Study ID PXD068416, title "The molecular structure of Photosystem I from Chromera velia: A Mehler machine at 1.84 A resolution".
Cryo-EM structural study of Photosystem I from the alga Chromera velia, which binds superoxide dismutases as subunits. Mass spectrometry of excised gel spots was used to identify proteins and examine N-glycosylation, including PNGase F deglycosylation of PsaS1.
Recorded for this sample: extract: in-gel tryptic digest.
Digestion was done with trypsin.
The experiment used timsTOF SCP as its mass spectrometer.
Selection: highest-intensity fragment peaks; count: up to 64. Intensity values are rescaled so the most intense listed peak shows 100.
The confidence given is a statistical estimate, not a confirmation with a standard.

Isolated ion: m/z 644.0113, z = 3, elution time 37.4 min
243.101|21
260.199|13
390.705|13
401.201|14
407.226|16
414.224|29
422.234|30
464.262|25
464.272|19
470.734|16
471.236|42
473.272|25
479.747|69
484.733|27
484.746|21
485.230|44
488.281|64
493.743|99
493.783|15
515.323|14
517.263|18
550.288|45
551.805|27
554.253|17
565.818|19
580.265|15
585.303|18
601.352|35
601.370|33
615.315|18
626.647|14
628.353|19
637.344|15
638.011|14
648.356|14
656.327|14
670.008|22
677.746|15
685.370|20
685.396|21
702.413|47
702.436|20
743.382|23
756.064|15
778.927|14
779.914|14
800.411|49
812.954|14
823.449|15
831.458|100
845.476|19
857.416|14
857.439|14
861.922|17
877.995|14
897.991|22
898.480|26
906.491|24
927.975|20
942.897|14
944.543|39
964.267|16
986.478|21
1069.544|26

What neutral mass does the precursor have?
The expression (m/z − 1.00728) × 3 evaluates to 1929.012 Da.

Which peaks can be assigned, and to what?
[(260.199, "y2"), (488.281, "y4"), (601.370, "y5"), (702.413, "y6"), (831.458, "y7"), (944.543, "y8"), (565.818, "y9²⁺"), (743.382, "b6"), (800.411, "b7"), (986.478, "b8"), (493.743, "b8²⁺"), (550.288, "b9²⁺"), (685.396, "y6-NH3"), (407.226, "y7-H2O²⁺"), (464.262, "y8-NH3²⁺"), (484.746, "b8-H2O²⁺"), (485.230, "b8-NH3²⁺"), (656.327, "b11-H2O²⁺"), (638.011, "precursor-H2O³⁺"), (471.236, "int(LNGW)"), (628.353, "int(PRFLN)")]

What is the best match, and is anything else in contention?
DPRFLNGWLETINNLK, probability 99%